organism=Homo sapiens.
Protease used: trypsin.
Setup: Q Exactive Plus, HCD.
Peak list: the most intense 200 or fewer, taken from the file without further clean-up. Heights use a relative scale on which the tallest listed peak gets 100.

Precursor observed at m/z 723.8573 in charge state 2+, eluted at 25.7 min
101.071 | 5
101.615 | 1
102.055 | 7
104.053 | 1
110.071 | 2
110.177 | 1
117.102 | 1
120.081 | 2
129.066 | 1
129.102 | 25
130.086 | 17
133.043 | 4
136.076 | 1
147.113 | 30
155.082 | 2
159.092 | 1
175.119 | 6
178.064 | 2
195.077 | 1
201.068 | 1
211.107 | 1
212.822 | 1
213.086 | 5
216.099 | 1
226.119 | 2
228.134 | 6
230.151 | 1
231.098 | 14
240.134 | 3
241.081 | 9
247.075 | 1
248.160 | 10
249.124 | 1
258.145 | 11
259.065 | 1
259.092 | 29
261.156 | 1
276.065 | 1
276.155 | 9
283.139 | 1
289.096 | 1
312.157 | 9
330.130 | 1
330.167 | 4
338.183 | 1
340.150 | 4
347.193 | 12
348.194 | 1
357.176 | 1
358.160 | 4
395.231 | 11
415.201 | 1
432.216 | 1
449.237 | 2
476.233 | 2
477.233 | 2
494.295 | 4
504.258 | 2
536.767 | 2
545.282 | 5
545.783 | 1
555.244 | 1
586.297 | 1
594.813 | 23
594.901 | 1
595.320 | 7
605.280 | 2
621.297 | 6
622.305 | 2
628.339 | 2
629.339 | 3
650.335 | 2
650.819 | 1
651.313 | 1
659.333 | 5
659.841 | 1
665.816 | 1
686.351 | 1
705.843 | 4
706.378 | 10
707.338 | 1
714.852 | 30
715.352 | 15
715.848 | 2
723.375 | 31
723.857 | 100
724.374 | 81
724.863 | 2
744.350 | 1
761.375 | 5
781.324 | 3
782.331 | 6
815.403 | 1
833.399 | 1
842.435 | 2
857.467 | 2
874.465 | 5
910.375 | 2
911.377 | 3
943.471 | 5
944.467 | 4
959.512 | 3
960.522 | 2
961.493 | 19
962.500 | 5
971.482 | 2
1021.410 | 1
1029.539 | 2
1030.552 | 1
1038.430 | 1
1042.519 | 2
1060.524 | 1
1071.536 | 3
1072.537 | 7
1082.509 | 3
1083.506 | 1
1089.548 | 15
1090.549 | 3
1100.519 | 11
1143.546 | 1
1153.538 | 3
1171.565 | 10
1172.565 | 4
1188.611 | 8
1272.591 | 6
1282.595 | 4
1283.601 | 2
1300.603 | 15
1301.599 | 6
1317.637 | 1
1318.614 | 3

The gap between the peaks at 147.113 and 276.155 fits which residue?
The residue mass of glutamate (E) is 129.043, which matches the gap of 129.042.

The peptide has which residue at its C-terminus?
Lysine, written K.

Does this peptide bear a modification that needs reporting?
No, there is none to report.

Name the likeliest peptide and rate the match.
EEVQSLREEAEK
Match probability: 99%
Other contenders: none

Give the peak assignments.
723.857 (precursor(2+)), 147.113 (y1), 714.852 (precursor-18(2+)), 259.092 (b2), 129.102 (y1-18), 594.813 (y10(2+)), 961.493 (y8), 130.086 (y1-17), 715.352 (precursor-18(2+)+i), 1300.603 (b11), 1089.548 (y9), 231.098 (a2), 347.193 (y3), 258.145 (y2-18), 1100.519 (b9), 1171.565 (b10), 276.155 (y2), 241.081 (b2-18), 1188.611 (y10), 1072.537 (y9-17), 595.320 (y10(2+)+i), 102.055 (a1), 1301.599 (b11+i), 228.134 (internal-VQ), 659.333 (y11(2+)), 943.471 (y8-18), 545.282 (y9(2+)), 761.375 (y6), 101.071 (imm. Q), 874.465 (y7), 962.500 (y8+i), 358.160 (b3), 944.467 (y8-18+i), 340.150 (b3-18), 1172.565 (b10+i), 1282.595 (b11-18), 330.167 (a3), 1071.536 (y9-18), 1153.538 (b10-18), 1082.509 (b9-18), 1090.549 (y9+i), 842.435 (b7), 477.233 (b8-18(2+)), 971.482 (b8), 536.767 (y9-17(2+)), 476.233 (y4), 650.335 (y11-18(2+)), 605.280 (y5), 715.848 (precursor-18(2+)+2i), 1283.601 (b11-18+i), 545.783 (y9(2+)+i), 357.176 (internal-EVQ), 586.297 (y10-17(2+)), 659.841 (y11(2+)+i), 1083.506 (b9-18+i), 650.819 (y11-17(2+)), 555.244 (b5-18), 744.350 (y6-17), 348.194 (y3+i), 330.130 (internal-EEA), 216.099 (internal-QS)
Likely also present: MDC[Carbamidomethyl]QEC[Carbamidomethyl]PEGYR [z=2] - 175.119 (y1), 247.075 (b2), 338.183 (y2), 621.297 (y5), 781.324 (y6), 910.375 (y7), 1038.430 (y8)